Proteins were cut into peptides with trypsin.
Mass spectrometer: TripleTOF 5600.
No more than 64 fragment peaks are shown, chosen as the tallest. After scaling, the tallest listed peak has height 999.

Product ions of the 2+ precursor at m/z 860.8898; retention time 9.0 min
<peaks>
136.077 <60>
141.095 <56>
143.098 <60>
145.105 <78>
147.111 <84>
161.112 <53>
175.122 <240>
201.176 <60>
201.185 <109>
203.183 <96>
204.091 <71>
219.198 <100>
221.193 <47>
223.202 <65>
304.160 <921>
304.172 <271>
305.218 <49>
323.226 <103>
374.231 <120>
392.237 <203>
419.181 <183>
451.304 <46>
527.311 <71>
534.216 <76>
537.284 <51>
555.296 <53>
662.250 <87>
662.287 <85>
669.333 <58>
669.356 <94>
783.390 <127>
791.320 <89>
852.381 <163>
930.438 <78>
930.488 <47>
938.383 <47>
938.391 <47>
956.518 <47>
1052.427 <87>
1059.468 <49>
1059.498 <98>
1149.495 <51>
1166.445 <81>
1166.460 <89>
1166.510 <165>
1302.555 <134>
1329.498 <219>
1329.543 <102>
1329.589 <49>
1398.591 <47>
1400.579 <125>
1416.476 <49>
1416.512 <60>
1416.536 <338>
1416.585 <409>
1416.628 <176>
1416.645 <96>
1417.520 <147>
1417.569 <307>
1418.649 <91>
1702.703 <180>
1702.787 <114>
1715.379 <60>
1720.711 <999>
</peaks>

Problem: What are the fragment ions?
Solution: y1 +R = 175.122, y2 +E = 304.160, y3 +D = 419.181, y4 +D = 534.216, y6 +EQ = 791.320, y7 +F = 938.383, y8 +N = 1052.427, y9 +N = 1166.460, y10 +Y = 1329.543, b1 +(itraq8)-S = 392.237, b3 +YN = 669.356, b4 +N = 783.390, b6 +FE = 1059.498, b9-NH3 = 1400.579, a2 = 527.311, precursor-NH3^2+ = 852.381, Imm-Y = 136.077

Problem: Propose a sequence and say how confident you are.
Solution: (itraq8)-SYNNFEQDDER [high]

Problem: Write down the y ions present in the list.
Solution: y1, y2, y3, y4, y6, y7, y8, y9 and y10.